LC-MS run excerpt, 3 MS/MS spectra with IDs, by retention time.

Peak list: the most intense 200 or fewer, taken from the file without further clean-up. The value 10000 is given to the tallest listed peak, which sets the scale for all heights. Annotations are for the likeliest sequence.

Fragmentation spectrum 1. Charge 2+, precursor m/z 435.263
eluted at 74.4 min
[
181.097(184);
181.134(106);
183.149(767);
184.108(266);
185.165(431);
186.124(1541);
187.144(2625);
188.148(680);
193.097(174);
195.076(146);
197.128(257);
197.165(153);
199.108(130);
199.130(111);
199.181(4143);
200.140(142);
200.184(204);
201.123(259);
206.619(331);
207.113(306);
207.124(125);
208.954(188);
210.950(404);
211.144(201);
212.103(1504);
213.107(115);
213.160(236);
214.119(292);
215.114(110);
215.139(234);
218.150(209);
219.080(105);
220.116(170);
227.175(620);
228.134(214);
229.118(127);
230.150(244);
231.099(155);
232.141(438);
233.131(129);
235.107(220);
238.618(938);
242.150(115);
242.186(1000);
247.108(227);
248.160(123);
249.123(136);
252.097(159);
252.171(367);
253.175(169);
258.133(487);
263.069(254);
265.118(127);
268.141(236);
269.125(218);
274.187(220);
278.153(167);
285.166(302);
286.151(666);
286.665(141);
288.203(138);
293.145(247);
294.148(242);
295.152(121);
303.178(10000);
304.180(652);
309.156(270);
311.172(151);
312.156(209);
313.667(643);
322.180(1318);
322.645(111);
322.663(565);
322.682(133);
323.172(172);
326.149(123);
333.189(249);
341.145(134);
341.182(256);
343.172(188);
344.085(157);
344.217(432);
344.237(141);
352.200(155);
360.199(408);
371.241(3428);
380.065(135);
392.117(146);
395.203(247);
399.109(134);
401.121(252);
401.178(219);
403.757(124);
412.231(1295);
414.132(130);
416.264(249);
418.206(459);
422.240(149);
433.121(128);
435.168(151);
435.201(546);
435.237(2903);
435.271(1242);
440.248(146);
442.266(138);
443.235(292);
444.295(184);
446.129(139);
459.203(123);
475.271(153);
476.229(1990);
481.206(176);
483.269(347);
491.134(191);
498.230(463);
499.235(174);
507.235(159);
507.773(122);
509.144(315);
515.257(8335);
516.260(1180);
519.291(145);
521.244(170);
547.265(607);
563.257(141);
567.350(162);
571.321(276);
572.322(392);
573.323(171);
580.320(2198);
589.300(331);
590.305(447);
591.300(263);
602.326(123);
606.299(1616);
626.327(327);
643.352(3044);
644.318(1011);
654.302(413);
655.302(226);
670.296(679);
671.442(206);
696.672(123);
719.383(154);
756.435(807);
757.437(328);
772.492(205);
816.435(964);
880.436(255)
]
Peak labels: y2 +QR (303.178); y3 +D (418.206); y4 +P (515.257); y4++ (258.133); y5 +K (643.352); y5++ (322.180); y6 +L (756.435); b2 +LL (227.175); b5 +KPD (567.350); y2-H2O (285.166); y2-NH3 (286.151); y3-NH3 (401.178); y4-NH3 (498.230); y5-NH3 (626.327); y5-NH3++ (313.667); b4-NH3++ (218.150); a2 (199.181); internal LK (242.186); internal PDQ (341.145); internal KPD (341.182); a2 isotope (200.184); y2 isotope (304.180); y5++ isotope (322.682); y4-NH3 isotope (499.235); y4 isotope (516.260); y6 isotope (757.437)
Best candidate: LLKPDQR
Conf.: firm
Other possibilities: none
Monoisotopic mass: 868.5131 Da | Bond coverage: 5 of 6 | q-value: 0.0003

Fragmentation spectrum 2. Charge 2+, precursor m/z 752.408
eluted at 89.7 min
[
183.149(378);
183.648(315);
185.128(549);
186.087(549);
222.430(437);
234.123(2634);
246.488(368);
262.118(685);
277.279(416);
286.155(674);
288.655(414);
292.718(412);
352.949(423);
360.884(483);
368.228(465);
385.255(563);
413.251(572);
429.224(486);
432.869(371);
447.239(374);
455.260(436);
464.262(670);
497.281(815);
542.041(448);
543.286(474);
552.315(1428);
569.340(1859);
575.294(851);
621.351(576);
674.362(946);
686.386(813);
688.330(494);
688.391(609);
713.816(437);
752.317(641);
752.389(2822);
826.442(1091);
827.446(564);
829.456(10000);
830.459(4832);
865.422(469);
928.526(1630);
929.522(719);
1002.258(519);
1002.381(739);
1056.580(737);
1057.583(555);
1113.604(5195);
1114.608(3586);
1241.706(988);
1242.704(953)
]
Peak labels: y5 (569.340); y7 +PY (829.456); y8 +V (928.526); y9 +Q (1056.580); y10 +G (1113.604); y11 +K (1241.706); y11++ (621.351); b2 +NF (262.118); b4 +KG (447.239); b5 +Q (575.294); b6 +V (674.362); y4-NH3 (455.260); y5-NH3 (552.315); b4-H2O (429.224); a2 (234.123); internal GQ (186.087); internal KGQV (413.251); y7 isotope (830.459); y8 isotope (929.522); y9 isotope (1057.583); y10 isotope (1114.608); y11 isotope (1242.704)
Best candidate: NFKGQVPYPPVTR as its M+1 isotope
Conf.: firm
Other possibilities: none
Monoisotopic mass: 1501.8041 Da | Bond coverage: 6 of 12 | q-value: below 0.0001

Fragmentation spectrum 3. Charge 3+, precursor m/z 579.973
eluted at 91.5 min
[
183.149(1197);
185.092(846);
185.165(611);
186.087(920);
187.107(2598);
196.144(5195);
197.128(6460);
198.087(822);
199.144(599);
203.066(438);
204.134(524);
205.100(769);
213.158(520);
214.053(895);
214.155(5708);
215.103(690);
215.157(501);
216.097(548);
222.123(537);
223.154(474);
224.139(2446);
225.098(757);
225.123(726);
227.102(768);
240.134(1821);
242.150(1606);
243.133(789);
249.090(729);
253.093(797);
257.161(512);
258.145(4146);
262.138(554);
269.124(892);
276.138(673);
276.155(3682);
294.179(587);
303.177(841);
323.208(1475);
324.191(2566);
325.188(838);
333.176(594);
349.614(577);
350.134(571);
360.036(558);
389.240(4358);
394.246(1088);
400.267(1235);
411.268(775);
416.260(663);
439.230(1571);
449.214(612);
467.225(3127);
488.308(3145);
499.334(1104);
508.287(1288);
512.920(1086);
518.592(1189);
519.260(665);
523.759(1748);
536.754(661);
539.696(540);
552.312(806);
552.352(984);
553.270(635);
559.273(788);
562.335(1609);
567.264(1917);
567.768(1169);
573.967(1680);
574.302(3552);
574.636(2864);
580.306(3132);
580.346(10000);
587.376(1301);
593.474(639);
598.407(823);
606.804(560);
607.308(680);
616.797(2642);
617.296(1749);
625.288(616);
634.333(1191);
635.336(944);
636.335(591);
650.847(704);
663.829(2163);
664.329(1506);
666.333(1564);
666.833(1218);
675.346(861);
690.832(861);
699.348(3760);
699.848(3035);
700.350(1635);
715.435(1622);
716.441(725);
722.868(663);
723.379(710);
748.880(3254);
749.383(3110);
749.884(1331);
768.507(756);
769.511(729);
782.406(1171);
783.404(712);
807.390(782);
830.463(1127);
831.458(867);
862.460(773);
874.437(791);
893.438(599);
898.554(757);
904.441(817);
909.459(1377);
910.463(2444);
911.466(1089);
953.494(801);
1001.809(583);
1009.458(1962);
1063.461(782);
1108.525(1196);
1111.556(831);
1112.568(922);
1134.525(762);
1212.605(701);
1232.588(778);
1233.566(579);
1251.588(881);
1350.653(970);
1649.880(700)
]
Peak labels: y2 +EK (276.155); y3 +L (389.240); y4 +V (488.308); y5 +V (587.376); y7 +GA (715.435); y9 +TD[+21.9819] (953.494); y11 +GT (1111.556); y12 +T (1212.605); y12++ (606.804); y13++ +N (663.829); y14++ +A (699.348); y15++ +V (748.880); b2 +QI (242.150); y2-H2O (258.145); y10-NH3++ (519.260); y14-NH3++ (690.832); b2-H2O (224.139); b2-NH3 (225.123); b3-H2O (323.208); b3-NH3 (324.191); b4-H2O (394.246); b5-H2O (508.287); b11-NH3 (1063.461); b13-H2O (1232.588); b13-NH3 (1233.566); a2 (214.155); precursor-H2O+++ (573.967); internal IV-CO (185.165); internal AN (186.087); internal NT-H2O (198.087); internal VV (199.144); internal IV (213.158); internal NT (216.097); internal LE (243.133); a2 isotope (215.157); y12++ isotope (607.308); y13++ isotope (664.329); y14++ isotope (699.848); y14++ 2nd isotope (700.350); y7 isotope (716.441); y15++ isotope (749.383); y15++ 2nd isotope (749.884); y11 isotope (1112.568)
Best candidate: QIVANTGTTDGAVVLEK with a sodium ion in place of a proton (+21.982 Da) (unlocalised)
Conf.: good
Other possibilities: none

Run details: Origin (species): Chlorobaculum tepidum TLS. Recorded for this sample: material: whole cell lysate; time: 40 hours post incubation. Proteolysis: trypsin. Fragmentation | HCD.